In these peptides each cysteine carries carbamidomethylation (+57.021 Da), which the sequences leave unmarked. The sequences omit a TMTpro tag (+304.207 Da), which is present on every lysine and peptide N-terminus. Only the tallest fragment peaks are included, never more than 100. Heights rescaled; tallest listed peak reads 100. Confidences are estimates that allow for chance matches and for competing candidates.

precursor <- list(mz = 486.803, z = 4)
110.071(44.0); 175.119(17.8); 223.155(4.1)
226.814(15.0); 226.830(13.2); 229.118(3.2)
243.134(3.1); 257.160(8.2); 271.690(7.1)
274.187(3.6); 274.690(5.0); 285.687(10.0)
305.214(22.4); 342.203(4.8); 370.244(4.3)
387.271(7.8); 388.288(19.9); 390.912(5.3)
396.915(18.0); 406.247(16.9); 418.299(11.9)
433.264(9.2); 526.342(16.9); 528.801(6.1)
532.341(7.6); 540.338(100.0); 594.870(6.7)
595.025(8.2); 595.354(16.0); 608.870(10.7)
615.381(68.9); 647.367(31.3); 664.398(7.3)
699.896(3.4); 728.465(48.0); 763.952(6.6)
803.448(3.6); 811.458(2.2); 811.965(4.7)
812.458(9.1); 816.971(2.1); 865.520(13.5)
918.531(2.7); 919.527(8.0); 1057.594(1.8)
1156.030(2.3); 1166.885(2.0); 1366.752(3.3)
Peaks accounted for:
m/z 175.12: y1 +R
m/z 274.19: y2 +V
m/z 387.27: y3 +I
m/z 615.38: y5 +EV
m/z 728.47: y6 +I
m/z 865.52: y7 +H
m/z 433.26: y7(2+)
m/z 763.95: y10(2+) +NDK
m/z 418.30: b1 +I
m/z 532.34: b2 +N
m/z 647.37: b3 +D
m/z 540.34: b4(2+) +K
m/z 608.87: b5(2+) +H
m/z 406.25: b5(3+)
m/z 257.16: y2-17
m/z 370.24: y3-17
m/z 229.12: internal EV
m/z 243.13: internal IE
m/z 342.20: internal IEV
m/z 110.07: imm. H
m/z 305.21: cleaved tag
Candidate peptides:
#1 INDKHIEVIVR, 0.99
Modified residues: only the fixed ones; Molecular formula: C75[13C]14H152N20[15N]4O23; Calculated mass: 1943.1813 Da; Source protein: DNA-directed RNA polymerase subunit beta' (rpoC, Q6MJ10); Protein positions: 1228-1238; Protein's organism: Bdellovibrio bacteriovorus

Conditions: Cleavage enzyme: trypsin. Instrument: Orbitrap Fusion Lumos.